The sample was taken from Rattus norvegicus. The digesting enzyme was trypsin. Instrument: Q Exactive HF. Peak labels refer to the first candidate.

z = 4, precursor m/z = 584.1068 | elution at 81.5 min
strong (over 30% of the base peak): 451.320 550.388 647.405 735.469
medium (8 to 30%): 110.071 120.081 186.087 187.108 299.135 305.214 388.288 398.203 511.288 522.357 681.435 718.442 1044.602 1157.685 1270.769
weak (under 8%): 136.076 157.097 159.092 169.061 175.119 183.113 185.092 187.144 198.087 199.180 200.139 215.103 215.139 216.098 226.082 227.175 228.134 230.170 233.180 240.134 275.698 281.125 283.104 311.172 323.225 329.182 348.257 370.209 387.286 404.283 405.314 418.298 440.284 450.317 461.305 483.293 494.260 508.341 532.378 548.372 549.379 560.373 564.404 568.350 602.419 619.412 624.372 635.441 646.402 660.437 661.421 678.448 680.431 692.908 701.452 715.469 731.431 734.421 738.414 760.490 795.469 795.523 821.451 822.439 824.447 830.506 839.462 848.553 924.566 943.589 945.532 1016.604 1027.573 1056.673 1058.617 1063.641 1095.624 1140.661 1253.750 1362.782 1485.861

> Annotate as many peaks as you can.
451.32 -> y1 +K[TMTpro]; 550.39 -> y2 +V; 275.70 -> y2(2+); 678.45 -> y3 +Q; 735.47 -> y4 +G; 848.55 -> y5 +L; 1063.64 -> y7 +NT; 215.10 -> b2 +DV; 647.41 -> b3 +K[TMTpro]; 945.53 -> b6 +PSN; 1044.60 -> b7 +V; 1157.69 -> b8 +L; 1270.77 -> b9 +I; 692.91 -> b10(2+) +N; 1485.86 -> b11 +T; 532.38 -> y2-H2O; 660.44 -> y3-H2O; 661.42 -> y3-NH3; 718.44 -> y4-NH3; 1027.57 -> b7-NH3; 1140.66 -> b8-NH3; 1253.75 -> b9-NH3; 187.11 -> a2; 619.41 -> a3; 1016.60 -> a7; 157.10 -> PS-CO internal; 185.09 -> PS internal; 186.09 -> GQ internal; 187.14 -> TL-CO internal; 198.09 -> NT-H2O internal; 199.18 -> LI-CO internal; 200.14 -> IN-CO internal; 215.14 -> TL internal; 216.10 -> NT internal; 227.18 -> LI internal; 228.13 -> IN internal; 281.13 -> PSN-H2O internal; 299.14 -> PSN internal; 311.17 -> INT-H2O internal; 329.18 -> INT internal; 398.20 -> PSNV internal; 440.28 -> NVLI internal; 511.29 -> PSNVL internal; 624.37 -> PSNVLI internal; 305.21 -> tag ion

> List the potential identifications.
DVK[TMTpro]PSNVLINTLGQVK[TMTpro] (confidence 99%)

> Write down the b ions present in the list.
b2, b3, b6, b7, b8, b9, b10 and b11.

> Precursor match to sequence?
Error in ppm: +0.2 (calculated m/z 584.1067).

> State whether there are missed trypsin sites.
No missed cleavages.

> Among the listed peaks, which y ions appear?
y1, y2, y3, y4, y5 and y7.